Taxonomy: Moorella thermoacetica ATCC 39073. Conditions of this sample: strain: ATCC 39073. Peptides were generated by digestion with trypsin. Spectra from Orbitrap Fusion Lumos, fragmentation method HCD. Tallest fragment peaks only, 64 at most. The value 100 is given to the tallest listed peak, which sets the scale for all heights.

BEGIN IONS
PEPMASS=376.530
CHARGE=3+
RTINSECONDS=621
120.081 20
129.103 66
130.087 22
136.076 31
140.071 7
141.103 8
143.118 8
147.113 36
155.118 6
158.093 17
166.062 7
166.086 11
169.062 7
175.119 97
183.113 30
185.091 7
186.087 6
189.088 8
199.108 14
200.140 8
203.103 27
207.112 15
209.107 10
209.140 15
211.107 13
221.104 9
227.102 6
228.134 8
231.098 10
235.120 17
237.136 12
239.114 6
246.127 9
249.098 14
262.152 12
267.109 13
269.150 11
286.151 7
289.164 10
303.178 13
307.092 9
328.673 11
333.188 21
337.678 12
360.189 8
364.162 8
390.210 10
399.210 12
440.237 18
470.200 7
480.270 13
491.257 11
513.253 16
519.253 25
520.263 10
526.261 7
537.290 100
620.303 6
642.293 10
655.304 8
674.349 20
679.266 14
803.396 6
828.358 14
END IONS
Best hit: LNPEHPHQR
Certainty: 0.99
Chemical formula: C48H74N18O14
Intensity explained: 34%
Backbone bonds with an ion: 7 of 8
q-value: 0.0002
Cleavage: one end was not made by the enzyme
Fragment annotation:
158.093,y1-NH3
175.119,y1
200.140,a2
211.107,b2-NH3
228.134,b2
269.150,y4^2
286.151,y2-NH3
303.178,y2
337.678,y5^2
364.162,internal-PEH
440.237,y3
520.263,y4-NH3
537.290,y4
674.349,y5
803.396,y6